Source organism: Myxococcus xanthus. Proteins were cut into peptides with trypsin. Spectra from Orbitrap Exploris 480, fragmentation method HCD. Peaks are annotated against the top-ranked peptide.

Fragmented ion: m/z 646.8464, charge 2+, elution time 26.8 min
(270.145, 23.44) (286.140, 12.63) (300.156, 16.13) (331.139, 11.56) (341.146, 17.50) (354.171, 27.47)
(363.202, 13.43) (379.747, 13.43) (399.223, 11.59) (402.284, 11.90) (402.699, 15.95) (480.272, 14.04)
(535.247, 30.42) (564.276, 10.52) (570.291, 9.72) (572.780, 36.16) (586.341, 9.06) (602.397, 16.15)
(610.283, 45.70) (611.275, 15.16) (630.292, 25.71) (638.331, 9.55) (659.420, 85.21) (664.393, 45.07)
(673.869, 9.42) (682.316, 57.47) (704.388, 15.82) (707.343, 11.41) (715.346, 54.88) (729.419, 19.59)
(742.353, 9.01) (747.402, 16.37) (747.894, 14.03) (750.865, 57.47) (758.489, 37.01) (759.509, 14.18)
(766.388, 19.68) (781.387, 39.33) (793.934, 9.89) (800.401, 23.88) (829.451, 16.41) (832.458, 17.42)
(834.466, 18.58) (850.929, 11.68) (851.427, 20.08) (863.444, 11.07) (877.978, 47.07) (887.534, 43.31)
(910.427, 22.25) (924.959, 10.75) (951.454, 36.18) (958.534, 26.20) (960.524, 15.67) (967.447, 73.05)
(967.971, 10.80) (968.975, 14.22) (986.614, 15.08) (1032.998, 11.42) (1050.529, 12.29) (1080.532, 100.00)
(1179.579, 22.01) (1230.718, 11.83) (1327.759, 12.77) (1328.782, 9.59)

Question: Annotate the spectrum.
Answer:
  363.202 y3 +TSR
  535.247 y5 +GD
  682.316 y6 +F
  781.387 y7 +V
  910.427 y8 +E
  967.447 y9 +G
  1080.532 y10 +L
  638.331 prec-NH3^2
  286.140 internal GEV
  300.156 internal LGE
  399.223 internal VLGE

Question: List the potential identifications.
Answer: IVLGEVFGDTSR
Estimated confidence: high, 99%
Other candidates: none in contention

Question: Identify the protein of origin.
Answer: 2-dehydropantoate 2-reductase (BHS09_15090, A0AAE6FZP6), residues 154 to 165 (other genes whose proteins hold it: 1).

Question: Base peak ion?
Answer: That's y10 at m/z 1080.532, in other words the last 10 residues (LGEVFGDTSR), charge 1+.